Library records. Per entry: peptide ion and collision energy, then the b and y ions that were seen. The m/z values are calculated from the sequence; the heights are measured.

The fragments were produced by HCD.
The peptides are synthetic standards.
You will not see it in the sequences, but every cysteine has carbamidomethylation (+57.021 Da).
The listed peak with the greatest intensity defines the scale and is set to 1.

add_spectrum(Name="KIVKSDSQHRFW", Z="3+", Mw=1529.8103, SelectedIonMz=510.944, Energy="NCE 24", productMz=[645.3256,701.8649,430.7117,595.7887], abundance=[1.000,0.875,0.250,0.250], ion=["y4","y11^2+","y6^2+","y9^2+"])

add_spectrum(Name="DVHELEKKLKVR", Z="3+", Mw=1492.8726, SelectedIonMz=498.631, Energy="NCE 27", productMz=[640.3959,571.8664,386.2818,515.3664,490.2640,322.2343,352.1616,507.3451,723.3308,402.2823,481.2041,175.1190,215.1026,643.4614,546.8060,594.2882,274.1874,851.4258], abundance=[1.000,0.708,0.625,0.458,0.292,0.250,0.250,0.250,0.250,0.208,0.167,0.125,0.125,0.125,0.083,0.083,0.042,0.042], ion=["y10^2+","y9^2+","y6^2+","y4","b8^2+","y5^2+","b3","y8^2+","b6","y3","b4","y1","b2","y5","b9^2+","b5","y2","b7"])

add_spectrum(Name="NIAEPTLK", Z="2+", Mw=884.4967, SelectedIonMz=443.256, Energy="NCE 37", productMz=[458.2973,658.3770,260.1969,147.1128,361.2445,228.1343,587.3399,299.1714,229.6523,771.4611], abundance=[1.000,0.420,0.350,0.260,0.150,0.140,0.060,0.030,0.010,0.010], ion=["y4","y6","y2","y1","y3","b2","y5","b3","y4^2+","y7"])